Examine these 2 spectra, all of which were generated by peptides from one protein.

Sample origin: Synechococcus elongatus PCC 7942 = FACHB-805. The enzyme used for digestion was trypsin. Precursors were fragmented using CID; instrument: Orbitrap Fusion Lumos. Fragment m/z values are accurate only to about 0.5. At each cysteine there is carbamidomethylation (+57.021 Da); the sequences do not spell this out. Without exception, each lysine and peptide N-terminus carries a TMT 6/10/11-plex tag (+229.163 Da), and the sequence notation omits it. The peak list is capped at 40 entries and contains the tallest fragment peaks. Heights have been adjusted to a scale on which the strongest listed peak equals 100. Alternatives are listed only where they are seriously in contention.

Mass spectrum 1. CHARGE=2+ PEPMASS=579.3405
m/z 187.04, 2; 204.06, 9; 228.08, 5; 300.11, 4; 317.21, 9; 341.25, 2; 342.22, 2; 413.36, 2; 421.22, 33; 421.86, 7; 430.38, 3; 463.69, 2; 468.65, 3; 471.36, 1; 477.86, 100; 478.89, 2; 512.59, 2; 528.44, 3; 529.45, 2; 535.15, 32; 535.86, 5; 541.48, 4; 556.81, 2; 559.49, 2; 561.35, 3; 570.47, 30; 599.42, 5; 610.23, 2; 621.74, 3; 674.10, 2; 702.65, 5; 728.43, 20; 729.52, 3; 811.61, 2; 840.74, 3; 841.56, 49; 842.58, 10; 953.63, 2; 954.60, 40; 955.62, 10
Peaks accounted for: 187.04 -> y(2)-NH3, 204.06 -> y(2), 300.11 -> y(3)-NH3, 317.21 -> y(3), 413.36 -> y(4)-NH3, 430.38 -> y(4), 528.44 -> b(3), 529.45 -> b(3)+i, 570.47 -> precursor-H2O^2, 599.42 -> b(4), 728.43 -> b(5), 729.52 -> b(5)+i, 811.61 -> y(8)-H2O, 841.56 -> b(6), 842.58 -> b(6)+i, 954.60 -> b(7), 955.62 -> b(7)+i
Assignment: VQAAEIINA
Match confidence: high
Not ruled out: n/a

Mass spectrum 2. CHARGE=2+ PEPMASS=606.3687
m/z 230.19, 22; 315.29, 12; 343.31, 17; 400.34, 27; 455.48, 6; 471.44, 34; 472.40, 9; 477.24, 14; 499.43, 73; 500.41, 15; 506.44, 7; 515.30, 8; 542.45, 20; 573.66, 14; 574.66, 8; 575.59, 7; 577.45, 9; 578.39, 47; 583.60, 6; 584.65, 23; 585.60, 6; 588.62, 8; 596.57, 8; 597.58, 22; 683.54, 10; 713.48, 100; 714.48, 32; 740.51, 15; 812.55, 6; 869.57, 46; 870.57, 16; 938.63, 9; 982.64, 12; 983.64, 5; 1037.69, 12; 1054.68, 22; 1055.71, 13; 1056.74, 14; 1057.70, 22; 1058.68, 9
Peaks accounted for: 315.29 -> a(1), 343.31 -> b(1), 400.34 -> b(2), 471.44 -> a(3), 472.40 -> y(4), 499.43 -> b(3), 500.41 -> b(3)+i, 578.39 -> b(4)-H2O, 596.57 -> b(4), 597.58 -> precursor-H2O^2, 683.54 -> b(5), 713.48 -> y(7), 714.48 -> y(7)+i, 740.51 -> b(6), 812.55 -> y(8), 869.57 -> y(9), 870.57 -> y(9)+i, 938.63 -> b(8), 1037.69 -> b(9)
Assignment: LGVPSGPTVR
Match confidence: high
Not ruled out: n/a

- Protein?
  Allophycocyanin, beta subunit (apcF, O50209).

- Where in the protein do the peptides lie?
  VQAAEIINA (38-46), LGVPSGPTVR (120-129).

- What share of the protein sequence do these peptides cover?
  Sequence coverage: 19/169 residues, 11%.